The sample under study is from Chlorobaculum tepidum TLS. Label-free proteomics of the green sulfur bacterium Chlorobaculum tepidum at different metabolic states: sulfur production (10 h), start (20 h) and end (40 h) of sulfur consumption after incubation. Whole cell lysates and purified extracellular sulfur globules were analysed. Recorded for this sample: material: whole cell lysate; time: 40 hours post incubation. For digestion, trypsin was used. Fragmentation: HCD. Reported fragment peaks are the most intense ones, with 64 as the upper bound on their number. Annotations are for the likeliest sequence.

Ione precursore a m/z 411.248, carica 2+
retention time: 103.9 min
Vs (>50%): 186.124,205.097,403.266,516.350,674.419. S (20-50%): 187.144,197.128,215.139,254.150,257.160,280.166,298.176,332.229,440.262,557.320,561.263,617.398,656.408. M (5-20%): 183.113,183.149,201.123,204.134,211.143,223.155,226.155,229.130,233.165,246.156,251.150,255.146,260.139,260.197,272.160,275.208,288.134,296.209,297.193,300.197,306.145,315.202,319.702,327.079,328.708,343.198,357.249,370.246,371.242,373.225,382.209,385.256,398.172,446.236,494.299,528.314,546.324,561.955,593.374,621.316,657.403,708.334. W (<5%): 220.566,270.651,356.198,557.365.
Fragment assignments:
275.208: y2 +KK
332.229: y3 +G
403.266: y4 +A
516.350: y5 +L
617.398: y6 +T
674.419: y7 +G
205.097: b2 +FG
306.145: b3 +T
315.202: y3-NH3
385.256: y4-H2O
300.197: y6-H2O 2+
656.408: y7-H2O
328.708: y7-H2O 2+
288.134: b3-H2O
186.124: int GK
187.144: int TL-CO
197.128: int TL-H2O
215.139: int TL
254.150: int GTL-H2O
257.160: int AGK
272.160: int GTL
343.198: int GTLA
370.246: int LAGK
Suggested sequence: FGTLAGKK
Assignment confidence: very high
Modified residues: none; Formula: C38H64N10O10; Theoretical neutral mass: 820.4807 Da; Bond coverage: 6 of 7; Source protein: Purine nucleoside phosphorylase (deoD, Q8KBH2); Position in protein: 68-75; Protein's organism: Chlorobaculum tepidum